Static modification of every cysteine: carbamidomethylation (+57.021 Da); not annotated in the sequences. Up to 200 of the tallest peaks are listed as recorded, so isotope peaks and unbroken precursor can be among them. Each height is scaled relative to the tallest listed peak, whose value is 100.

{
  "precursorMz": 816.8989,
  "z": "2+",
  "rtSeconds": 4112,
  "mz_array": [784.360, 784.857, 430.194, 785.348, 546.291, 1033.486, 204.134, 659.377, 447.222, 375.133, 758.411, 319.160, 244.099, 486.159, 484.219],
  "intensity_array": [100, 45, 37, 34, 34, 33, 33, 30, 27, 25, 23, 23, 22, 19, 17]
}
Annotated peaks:
y2 204.134
y3 319.160
internal VCD 375.133
y4-NH3 430.194
y4 447.222
y5 546.291
y6 659.377
y9 1033.486
Top hit: SGLDQVCDVLVQDGK (very likely)
Chemical formula: C67H113N19O26S
Theoretical neutral mass: 1631.7825 Da
Error: +0.5 ppm
Share of listed intensity explained: 48%
Cleavages seen: 6 of 14
Observed mass: 1631.783 Da
Order taken from the database: S1-V6, C7-V9, G14-K15

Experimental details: The study covers Streptococcus pneumoniae TIGR4 and Streptococcus pneumoniae D39. Recorded for this sample: strain: TIGR4; genotype: wild type; material: cell lysate; extract: size-exclusion fractions 4-5, >10 kDa, SDS-PAGE band. Peptides were produced with trypsin as the protease. Note that the instrument was Q Exactive HF.